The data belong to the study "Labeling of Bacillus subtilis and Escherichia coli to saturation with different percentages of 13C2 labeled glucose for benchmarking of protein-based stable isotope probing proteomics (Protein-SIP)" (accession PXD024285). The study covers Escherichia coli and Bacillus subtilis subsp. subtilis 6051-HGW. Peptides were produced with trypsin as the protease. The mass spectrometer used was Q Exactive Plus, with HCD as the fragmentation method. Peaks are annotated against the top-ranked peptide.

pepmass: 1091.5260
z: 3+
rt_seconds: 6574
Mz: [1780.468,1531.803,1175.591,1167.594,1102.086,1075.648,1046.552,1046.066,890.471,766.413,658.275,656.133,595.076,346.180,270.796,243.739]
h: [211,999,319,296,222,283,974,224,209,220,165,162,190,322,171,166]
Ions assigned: {"1075.648": "y10", "1531.803": "y14", "766.413": "y14^2", "890.471": "y16^2", "1046.066": "y19^2", "346.180": "b3", "1102.086": "y20-17^2"}
Proposed sequence: MLTYDNWEEPTITFPEDDPYKGALSVLK (prob. 0.60)
Neutral mass: 3271.556 Da